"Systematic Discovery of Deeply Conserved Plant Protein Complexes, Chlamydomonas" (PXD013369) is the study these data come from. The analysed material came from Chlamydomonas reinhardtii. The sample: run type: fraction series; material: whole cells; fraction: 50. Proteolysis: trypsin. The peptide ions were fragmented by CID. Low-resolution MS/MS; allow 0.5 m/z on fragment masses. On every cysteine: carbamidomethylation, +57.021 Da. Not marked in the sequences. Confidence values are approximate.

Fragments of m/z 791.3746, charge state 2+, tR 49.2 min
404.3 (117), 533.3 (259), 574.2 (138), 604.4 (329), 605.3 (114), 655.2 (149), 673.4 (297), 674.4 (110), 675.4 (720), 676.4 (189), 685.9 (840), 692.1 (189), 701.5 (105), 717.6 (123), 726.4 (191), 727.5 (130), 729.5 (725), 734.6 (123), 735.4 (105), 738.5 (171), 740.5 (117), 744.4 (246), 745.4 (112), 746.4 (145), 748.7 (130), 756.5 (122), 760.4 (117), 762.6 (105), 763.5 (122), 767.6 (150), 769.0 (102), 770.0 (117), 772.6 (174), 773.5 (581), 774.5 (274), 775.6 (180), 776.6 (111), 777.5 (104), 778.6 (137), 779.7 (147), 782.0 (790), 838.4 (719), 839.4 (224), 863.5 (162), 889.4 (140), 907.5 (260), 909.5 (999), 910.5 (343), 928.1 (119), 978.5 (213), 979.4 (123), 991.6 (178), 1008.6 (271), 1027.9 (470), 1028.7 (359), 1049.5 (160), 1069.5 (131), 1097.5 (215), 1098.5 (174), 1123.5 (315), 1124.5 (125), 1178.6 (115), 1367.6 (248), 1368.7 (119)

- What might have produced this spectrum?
  LTDEDVAYAAEWAK (secure)

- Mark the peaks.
  y8 = 909.5, precursor-18^2 = 782.0, y6 = 675.4, y7 = 838.4, y8 13C = 910.5, y5 = 604.4, y10 = 1123.5, b6 = 673.4, y9 = 1008.6, b8 = 907.5, y4 = 533.3, y12 = 1367.6, b7 = 744.4, y7 13C = 839.4, b9 = 978.5, b7-18 = 726.4, y6 13C = 676.4, b10 = 1049.5, b8-18 = 889.4, b5 = 574.2, y10 13C = 1124.5, b9 13C = 979.4, y12 13C = 1368.7, y3 = 404.3, b11 = 1178.6, y5 13C = 605.3, b7 13C = 745.4, b6 13C = 674.4

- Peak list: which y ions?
  y3, y4, y5, y6, y7, y8, y9, y10 and y12.

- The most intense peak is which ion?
  What appears at m/z 909.5 is y8, namely the last 8 residues (AYAAEWAK), charge 1+.

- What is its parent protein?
  Uncharacterized protein (CHLRE_03g167250v5, A0A2K3DWU0), residues 463 to 476.

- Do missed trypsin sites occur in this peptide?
  No missed cleavages.